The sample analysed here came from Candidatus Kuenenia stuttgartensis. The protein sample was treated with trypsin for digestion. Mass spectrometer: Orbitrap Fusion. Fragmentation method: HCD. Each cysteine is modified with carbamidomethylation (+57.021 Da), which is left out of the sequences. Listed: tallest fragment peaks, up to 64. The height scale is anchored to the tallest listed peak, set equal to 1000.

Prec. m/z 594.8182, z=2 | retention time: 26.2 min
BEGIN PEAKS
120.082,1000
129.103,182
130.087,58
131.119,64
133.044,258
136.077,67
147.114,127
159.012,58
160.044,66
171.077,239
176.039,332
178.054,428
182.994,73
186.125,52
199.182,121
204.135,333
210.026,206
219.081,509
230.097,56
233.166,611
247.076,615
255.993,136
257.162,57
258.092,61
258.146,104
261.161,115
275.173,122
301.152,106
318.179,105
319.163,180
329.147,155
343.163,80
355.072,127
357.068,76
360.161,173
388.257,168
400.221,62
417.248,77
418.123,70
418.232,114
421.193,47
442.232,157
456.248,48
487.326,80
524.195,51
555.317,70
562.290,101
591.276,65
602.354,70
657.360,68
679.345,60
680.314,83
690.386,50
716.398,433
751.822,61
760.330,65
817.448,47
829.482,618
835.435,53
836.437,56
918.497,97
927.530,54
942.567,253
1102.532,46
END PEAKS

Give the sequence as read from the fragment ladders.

For precursor m/z 594.8182 and charge 2+: neutral mass 1187.622 Da.

The y ions, taken from the C-terminus, build up from water plus a proton (19.018):
y1 147.114: +128.096 = K
y2 275.173: +128.059 = Q
y3 388.257: +113.084 = L/I
y4 487.326: +99.069 = V
y5 602.354: +115.028 = D
y6 716.398: +114.044 = N
y7 829.482: +113.084 = L/I
y8 942.567: +113.085 = L/I
Gap from the last y ion to MH+: 246.06 = a gap that fits D + M (order open)

b ladder from the N-terminus, baseline proton = 1.007:
b2 247.076: +246.069 = a gap that fits D + M (order open)
b3 360.161: +113.085 = L/I

Reading, N- to C-terminus: {246.069}LLNDVLQK (unresolved stretches are given as masses). Any L could be I.

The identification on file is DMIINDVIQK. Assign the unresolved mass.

246.069 = DM (calculated 246.067)
Total: 1187.622 Da calculated, 1187.622 Da from the precursor.

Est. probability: 99%
Fragment matches: 129.103 is y1-H2O, 130.087 is y1-NH3, 147.114 is y1, 219.081 is a2, 247.076 is b2, 257.162 is y2-H2O, 258.146 is y2-NH3, 275.173 is y2, 329.147 is NDV internal, 343.163 is IND internal, 360.161 is b3, 388.257 is y3, 442.232 is INDV internal, 456.248 is IIND internal, 487.326 is y4, 602.354 is y5, 716.398 is y6, 829.482 is y7, 942.567 is y8
Probably co-isolated: FLCPCHEGVFDVNGK [z=3] - 204.135 is y2, 261.161 is b2, 318.179 is y3, 417.248 is y4, 421.193 is b3, 679.345 is y6, 835.435 is y8